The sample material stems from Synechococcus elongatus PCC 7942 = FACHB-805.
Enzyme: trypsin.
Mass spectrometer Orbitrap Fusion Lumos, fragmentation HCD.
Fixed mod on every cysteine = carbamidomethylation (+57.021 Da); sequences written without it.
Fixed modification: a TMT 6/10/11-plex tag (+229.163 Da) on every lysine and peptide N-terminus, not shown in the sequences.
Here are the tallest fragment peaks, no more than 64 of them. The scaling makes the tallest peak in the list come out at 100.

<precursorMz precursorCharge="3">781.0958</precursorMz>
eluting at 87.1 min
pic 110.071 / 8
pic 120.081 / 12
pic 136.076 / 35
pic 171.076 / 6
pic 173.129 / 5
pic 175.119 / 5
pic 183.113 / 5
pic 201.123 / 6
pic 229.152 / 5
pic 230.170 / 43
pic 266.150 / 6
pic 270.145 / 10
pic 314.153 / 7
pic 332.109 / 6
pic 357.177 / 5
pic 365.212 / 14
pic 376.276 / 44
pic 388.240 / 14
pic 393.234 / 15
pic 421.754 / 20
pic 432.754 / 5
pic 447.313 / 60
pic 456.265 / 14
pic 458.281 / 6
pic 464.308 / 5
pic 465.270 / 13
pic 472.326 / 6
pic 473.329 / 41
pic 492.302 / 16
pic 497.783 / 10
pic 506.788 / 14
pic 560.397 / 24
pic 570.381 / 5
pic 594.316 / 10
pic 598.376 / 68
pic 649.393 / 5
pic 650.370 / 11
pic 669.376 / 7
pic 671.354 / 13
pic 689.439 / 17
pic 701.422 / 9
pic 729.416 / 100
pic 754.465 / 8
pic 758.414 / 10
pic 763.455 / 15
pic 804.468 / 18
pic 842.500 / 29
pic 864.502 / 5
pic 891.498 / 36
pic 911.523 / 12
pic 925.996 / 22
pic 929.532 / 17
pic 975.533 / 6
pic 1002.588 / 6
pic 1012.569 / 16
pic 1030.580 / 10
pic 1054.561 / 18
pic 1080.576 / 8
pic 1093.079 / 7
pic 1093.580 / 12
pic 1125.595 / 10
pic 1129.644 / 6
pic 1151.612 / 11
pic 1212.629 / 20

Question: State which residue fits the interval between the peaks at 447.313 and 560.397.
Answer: With a residue mass of 113.084, leucine or isoleucine (L/I) matches the gap of 113.084.

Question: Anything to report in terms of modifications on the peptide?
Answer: Negative.

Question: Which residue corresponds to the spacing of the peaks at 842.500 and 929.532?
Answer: It works out to 87.032, which fits serine (S) (residue mass 87.032).

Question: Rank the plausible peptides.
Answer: GTPLMLSTVSAYSDELAK [confident]

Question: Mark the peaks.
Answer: {"136.08": "immonium Y", "173.13": "internal LS-CO", "183.11": "internal LS-H2O", "201.12": "internal LS", "230.17": "whole tag", "332.11": "internal SDE", "376.28": "y1", "388.24": "b2", "447.31": "y2", "560.40": "y3", "570.38": "a4", "598.38": "b4", "689.44": "y4", "701.42": "a5", "729.42": "b5", "804.47": "y5", "842.50": "b6", "891.50": "y6", "911.52": "b7-H2O", "929.53": "b7", "1002.59": "a8", "1012.57": "b8-H2O", "1030.58": "b8", "1054.56": "y7", "1125.60": "y8", "1129.64": "b9", "1212.63": "y9"}

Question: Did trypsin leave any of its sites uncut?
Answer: No.

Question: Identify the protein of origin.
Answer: ATPase (Synpcc7942_0181, Q31RV6), residues 211 to 228.